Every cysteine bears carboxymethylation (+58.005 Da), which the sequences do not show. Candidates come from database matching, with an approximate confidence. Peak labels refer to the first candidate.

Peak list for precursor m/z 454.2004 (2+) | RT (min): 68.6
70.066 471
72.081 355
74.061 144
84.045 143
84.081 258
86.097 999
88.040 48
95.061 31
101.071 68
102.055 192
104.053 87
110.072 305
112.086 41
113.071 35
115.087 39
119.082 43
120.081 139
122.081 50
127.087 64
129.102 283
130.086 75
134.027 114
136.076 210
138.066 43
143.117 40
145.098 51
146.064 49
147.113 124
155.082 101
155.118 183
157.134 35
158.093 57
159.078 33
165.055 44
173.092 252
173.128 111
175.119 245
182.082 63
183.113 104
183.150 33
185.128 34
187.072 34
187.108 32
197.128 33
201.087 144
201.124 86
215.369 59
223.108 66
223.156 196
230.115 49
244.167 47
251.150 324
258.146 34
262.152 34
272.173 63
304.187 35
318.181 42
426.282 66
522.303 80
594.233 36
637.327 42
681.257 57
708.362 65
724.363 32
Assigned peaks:
  175.119 y1 +R
  262.152 y2 +S
  594.233 y5 +GNC
  681.257 y6 +S
  158.093 y1-NH3
  86.097 imm(L/I)
  112.086 imm(R-NH3)
Peptide: [Acetyl]-ALSGNCSR
Confidence in the match: 95%
Competing matches: none found
Modified residues: acetylation on the N-terminus
Precursor error: -0.3 ppm
Share of listed intensity explained: 20%
Backbone bonds with an ion: 4 of 7
Precursor neutral mass: 906.386 Da

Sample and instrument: Organisms in this study: Callithrix jacchus and Mus musculus. Protein cleavage by trypsin. Acquisition: HCD on Q Exactive HF-X.